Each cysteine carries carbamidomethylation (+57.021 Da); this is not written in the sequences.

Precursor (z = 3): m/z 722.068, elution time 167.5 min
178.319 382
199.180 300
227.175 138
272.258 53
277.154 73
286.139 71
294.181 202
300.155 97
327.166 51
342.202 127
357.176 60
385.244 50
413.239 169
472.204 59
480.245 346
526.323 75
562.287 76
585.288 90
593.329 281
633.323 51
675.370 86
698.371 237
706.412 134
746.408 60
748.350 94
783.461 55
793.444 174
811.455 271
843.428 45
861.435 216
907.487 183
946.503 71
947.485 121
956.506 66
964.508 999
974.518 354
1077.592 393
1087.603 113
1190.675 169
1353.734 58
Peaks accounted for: 199.180: a2; 227.175: b2; 277.154: y2-NH3; 286.139: internal IGD; 294.181: y2; 300.155: internal LDA; 342.202: b3; 357.176: internal DAIG; 385.244: a4; 413.239: b4; 480.245: y4; 526.323: b5; 593.329: y5; 698.371: b7; 706.412: y6; 783.461: a8; 793.444: y7; 811.455: b8; 907.487: y8; 946.503: y9-H2O; 947.485: y9-NH3; 956.506: b9-H2O; 964.508: y9; 974.518: b9; 1077.592: y10; 1087.603: b10; 1190.675: y11; 1353.734: y12
Proposed peptides:
#1 ILDAIGDLYLLGNSLIGEFK 99%
Mods: none; Calculated mass: 2163.1827 Da; Intensity explained: 81%; Bond coverage: 15 of 19; Measured neutral mass: 2163.182 Da

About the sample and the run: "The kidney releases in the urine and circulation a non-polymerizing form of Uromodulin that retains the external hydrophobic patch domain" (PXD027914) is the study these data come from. Sample details: organism: Homo sapiens; method: Orbitrap Fusion Lumos, trypsin digest, EThcD. Cleavage enzyme: trypsin. Which fragmentation method? HCD.